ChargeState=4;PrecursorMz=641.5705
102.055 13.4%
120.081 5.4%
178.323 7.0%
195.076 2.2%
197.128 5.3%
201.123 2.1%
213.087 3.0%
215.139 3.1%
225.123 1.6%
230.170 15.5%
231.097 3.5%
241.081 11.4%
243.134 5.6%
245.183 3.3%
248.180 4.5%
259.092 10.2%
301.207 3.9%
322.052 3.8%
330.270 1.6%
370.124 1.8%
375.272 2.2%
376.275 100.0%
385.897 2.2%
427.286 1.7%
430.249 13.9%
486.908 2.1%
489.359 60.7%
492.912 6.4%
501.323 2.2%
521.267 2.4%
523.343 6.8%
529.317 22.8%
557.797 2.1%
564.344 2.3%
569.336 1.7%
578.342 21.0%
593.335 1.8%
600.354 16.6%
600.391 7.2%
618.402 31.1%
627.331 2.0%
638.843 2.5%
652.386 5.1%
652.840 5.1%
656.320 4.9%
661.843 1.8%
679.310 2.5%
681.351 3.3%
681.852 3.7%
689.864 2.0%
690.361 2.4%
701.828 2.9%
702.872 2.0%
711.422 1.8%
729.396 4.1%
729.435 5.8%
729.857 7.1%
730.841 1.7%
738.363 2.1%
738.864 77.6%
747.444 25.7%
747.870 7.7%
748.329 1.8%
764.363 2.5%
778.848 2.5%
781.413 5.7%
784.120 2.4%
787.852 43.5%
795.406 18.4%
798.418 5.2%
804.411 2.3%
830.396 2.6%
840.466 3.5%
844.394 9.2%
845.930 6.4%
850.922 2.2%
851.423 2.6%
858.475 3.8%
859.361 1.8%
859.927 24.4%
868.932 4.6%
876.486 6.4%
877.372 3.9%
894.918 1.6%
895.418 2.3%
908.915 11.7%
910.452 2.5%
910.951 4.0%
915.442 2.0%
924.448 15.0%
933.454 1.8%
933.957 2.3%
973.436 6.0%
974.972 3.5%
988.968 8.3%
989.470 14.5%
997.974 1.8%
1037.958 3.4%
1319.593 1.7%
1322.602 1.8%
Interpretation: [+229.1629]-AEVAES[+79.9663]K[+229.1629]C[+45.9877]GDLEEELK[+229.1629]
Certainty: very strong, 99%
Mods: a TMT 6/10/11-plex tag on the N-terminus, phosphorylation on S6, a TMT 6/10/11-plex tag on K7, methylthio (MMTS) blocking on C8 and a TMT 6/10/11-plex tag on K16 | Chemical formula: C97[13C]12H183N21[15N]3O39PS2 | Theoretical neutral mass: 2562.2567 Da | Precursor mass error: -1.5 ppm | Intensity explained: 79% | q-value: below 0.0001 | From protein: Tropomyosin beta chain (Tpm2, P58774) | Protein positions: 183-198 | Organism: Mus musculus | Measured neutral mass: 2562.253 Da | Order taken from the database: S6-K7, G9-D10
Fragment annotation: 102.055 (E immonium), 215.139 (int. LE-CO), 225.123 (int. LE-H2O), 230.170 (intact tag), 231.097 (int. EE-CO), 241.081 (int. EE-H2O), 243.134 (int. LE), 245.183 (y2^2+), 259.092 (int. EE), 301.207 (b1), 322.052 (int. C[+45.9877]GD), 376.275 (y1), 430.249 (b2), 489.359 (y2), 501.323 (a3), 529.317 (b3), 578.342 (b7-H3PO4^2+), 600.354 (b4), 600.391 (y3-H2O), 618.402 (y3), 627.331 (b7^2+), 652.840 (b8-H3PO4^2+), 679.310 (int. K[+229.1629]C[+45.9877]GD), 681.351 (b9-H3PO4^2+), 681.852 (b9-H3PO4^2+ isotope), 701.828 (b8^2+), 729.396 (b5), 729.435 (y4-H2O), 738.864 (b10-H3PO4^2+), 747.444 (y4), 778.848 (b10-H2O^2+), 787.852 (b10^2+), 795.406 (b11-H3PO4^2+), 798.418 (b6-H3PO4), 844.394 (b11^2+), 858.475 (y5-H2O), 859.927 (b12-H3PO4^2+), 876.486 (y5), 908.915 (b12^2+), 924.448 (b13-H3PO4^2+), 973.436 (b13^2+), 988.968 (b14-H3PO4^2+), 989.470 (b14-H3PO4^2+ isotope), 1037.958 (b14^2+)

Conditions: Sampled organism(s): Mus musculus. The sample: strain: C57BL/6J; material: quadriceps muscle; extract: TiO2 phosphopeptide enrichment (acetyl-lysine flow-through); sex: female; mixed groups: young, aged, aged + Corylin, pooled reference. Digestion enzyme: trypsin. Recorded on Orbitrap Fusion Lumos.